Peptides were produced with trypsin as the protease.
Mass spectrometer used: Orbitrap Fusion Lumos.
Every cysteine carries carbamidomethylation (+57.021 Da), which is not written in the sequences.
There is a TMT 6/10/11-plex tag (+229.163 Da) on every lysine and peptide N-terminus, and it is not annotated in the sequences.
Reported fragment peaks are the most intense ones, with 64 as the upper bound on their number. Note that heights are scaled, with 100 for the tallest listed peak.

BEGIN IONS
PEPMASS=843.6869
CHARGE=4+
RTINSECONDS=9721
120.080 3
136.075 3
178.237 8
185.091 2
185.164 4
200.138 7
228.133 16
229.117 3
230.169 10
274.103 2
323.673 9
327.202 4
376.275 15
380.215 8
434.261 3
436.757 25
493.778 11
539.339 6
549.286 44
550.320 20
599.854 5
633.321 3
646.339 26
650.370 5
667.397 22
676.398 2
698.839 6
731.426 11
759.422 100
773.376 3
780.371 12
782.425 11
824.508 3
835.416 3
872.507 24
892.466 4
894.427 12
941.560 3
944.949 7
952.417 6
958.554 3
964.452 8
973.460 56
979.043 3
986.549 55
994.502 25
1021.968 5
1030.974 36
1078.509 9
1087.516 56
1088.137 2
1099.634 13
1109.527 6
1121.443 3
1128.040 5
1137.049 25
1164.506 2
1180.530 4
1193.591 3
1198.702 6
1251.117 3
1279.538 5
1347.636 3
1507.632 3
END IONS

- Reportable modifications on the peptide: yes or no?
  None.

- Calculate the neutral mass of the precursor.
  3370.718 Da, found by subtracting 1.00728 from the m/z and multiplying the difference by 4.

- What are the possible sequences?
  GFDPLLNLVLDGTVEYMRDPDDQYK (confidence 99%)

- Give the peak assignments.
  - imm(F), 120.080
- imm(Y), 136.075
- int(LN-CO), 200.138
- int(LN), 228.133
- int(LD), 229.117
- tag ion, 230.169
- int(DGT), 274.103
- int(NLV), 327.202
- y1+, 376.275
- b2+, 434.261
- y2+, 539.339
- b3+, 549.286
- y8++, 633.321
- b4+, 646.339
- y3-NH3+, 650.370
- y3+, 667.397
- y9++, 698.839
- a5+, 731.426
- b5+, 759.422
- y10++, 780.371
- y4+, 782.425
- b6+, 872.507
- y12++, 894.427
- y13++, 944.949
- a7+, 958.554
- y14-H2O++, 964.452
- y14++, 973.460
- b7+, 986.549
- y6+, 994.502
- y15-H2O++, 1021.968
- y15++, 1030.974
- y16-H2O++, 1078.509
- y16++, 1087.516
- b8+, 1099.634
- y7+, 1109.527
- y17-H2O++, 1128.040
- y17++, 1137.049
- y18++, 1193.591
- b9+, 1198.702